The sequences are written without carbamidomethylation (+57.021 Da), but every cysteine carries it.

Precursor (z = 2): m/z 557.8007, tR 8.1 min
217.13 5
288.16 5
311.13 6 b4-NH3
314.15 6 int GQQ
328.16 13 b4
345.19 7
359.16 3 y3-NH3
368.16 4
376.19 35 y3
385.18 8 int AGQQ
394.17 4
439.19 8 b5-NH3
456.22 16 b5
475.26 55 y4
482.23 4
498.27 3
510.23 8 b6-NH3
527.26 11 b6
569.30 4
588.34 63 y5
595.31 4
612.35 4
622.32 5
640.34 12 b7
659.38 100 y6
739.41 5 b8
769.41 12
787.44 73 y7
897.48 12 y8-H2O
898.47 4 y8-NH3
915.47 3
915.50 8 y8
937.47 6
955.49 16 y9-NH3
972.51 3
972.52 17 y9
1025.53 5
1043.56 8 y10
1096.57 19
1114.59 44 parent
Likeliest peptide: AAGQQAIVSNR
Reliability: 0.99
Formula: C45H79N17O16; Theoretical neutral mass: 1113.5891 Da; Error: -2.0 ppm; Cleavages seen: 8 of 10; From protein: Large ribosomal subunit protein uL2 (rplB, B2UMT7); Residues: 157-167; Species: Akkermansia muciniphila; Observed mass: 1113.587 Da; Order taken from the database: S9-R11

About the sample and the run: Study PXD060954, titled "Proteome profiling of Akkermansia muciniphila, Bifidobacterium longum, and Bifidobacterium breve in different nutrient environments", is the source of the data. This sample is of Akkermansia muciniphila ATCC BAA-835 origin. Recorded for this sample: strain: ATCC BAA-835; treatment: monoculture; medium: BHI base medium; material: cell pellet; time: 24 h. Digested with trypsin. The peptides were measured on timsTOF Pro.